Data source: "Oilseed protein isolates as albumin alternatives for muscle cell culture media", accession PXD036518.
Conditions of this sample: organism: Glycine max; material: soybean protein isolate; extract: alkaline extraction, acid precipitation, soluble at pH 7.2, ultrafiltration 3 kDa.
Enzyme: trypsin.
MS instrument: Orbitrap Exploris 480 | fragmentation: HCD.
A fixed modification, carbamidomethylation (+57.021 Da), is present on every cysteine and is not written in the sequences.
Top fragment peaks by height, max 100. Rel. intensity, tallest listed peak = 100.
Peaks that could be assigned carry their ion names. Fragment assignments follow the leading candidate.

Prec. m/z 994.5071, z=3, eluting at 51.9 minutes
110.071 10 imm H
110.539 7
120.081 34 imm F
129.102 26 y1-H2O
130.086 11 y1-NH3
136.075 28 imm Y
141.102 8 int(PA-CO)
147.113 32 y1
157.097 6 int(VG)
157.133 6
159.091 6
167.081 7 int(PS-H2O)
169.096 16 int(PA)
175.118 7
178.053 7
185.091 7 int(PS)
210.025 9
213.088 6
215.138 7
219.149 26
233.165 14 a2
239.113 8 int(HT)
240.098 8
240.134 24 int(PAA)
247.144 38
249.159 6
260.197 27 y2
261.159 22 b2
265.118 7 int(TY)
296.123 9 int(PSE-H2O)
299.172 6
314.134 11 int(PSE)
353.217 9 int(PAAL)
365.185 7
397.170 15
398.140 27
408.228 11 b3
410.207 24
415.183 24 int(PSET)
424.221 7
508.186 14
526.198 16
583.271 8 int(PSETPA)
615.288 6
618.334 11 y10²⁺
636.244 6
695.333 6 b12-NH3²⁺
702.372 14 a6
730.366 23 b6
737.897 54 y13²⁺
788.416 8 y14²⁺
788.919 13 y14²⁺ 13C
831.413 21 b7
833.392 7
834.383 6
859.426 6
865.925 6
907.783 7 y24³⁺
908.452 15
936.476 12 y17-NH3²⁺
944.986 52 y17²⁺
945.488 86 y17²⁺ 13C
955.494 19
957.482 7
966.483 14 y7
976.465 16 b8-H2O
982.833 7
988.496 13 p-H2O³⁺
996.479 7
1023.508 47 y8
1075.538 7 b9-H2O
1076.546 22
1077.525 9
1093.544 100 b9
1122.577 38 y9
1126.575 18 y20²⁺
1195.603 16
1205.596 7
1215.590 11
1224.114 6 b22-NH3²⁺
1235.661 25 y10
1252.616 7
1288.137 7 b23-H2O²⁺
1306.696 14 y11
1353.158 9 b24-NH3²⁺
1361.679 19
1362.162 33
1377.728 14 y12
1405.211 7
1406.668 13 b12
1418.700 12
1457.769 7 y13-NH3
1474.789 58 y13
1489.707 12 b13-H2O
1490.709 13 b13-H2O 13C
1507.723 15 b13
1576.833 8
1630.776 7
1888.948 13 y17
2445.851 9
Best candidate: IFFANHTYVPSETPAALVGYREEELK, 99%
Theoretical neutral mass: 2980.4971 Da
Matched intensity: 69%
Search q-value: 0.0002
Stretches of unproven order: I1-F2, A4-H6, Y8-V9, P10-E12, Y20-E24